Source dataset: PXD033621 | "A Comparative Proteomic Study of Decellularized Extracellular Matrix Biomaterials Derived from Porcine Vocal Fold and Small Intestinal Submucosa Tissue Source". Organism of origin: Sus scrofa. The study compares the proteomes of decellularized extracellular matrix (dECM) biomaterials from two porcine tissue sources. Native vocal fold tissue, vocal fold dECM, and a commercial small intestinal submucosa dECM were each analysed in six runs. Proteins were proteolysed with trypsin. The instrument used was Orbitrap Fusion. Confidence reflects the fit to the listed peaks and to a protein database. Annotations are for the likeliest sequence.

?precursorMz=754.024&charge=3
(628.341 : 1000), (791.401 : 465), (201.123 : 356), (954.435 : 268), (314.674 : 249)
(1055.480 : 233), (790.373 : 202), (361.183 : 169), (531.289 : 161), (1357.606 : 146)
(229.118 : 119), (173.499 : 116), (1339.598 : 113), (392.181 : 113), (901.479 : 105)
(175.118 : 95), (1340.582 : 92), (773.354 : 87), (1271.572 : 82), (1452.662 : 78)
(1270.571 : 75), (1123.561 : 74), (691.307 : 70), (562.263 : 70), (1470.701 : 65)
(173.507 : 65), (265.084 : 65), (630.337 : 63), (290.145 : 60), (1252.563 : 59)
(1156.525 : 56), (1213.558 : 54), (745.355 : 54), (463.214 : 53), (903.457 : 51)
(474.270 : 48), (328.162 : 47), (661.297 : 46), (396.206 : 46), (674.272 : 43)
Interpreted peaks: 628.341 [y6+]; 791.401 [y7+]; 201.123 [a2+]; 954.435 [y8+]; 314.674 [y6++]; 1055.480 [y9+]; 790.373 [b7+]; 361.183 [y3+]; 531.289 [y5+]; 1357.606 [y13+]; 229.118 [b2+]; 1339.598 [y13-H2O+]; 392.181 [b3+]; 175.118 [y1+]; 1340.582 [y13-NH3+]; 773.354 [b7-NH3+]; 1271.572 [y12+ M+1]; 1270.571 [y12+]; 691.307 [b6+]; 1470.701 [y14+]; 265.084 [internal TM[+31.9898]]; 290.145 [y2+]; 1252.563 [y12-H2O+]; 1156.525 [y10+]; 1213.558 [y11+]; 463.214 [b4+]; 903.457 [b8+]; 474.270 [y4+]; 328.162 [internal NNV]; 396.206 [y7++]; 674.272 [b6-NH3+]
Sequences that fit: {"DLYANNVLSGGTTM[+31.9898]YPGIADR": "strong"}
PTMs: dioxidation on M14; Chemical formula: C96H150N26O35S; Calculated monoisotopic mass: 2259.0478 Da; Share of listed intensity explained: 88%; Cleavages seen: 18 of 20; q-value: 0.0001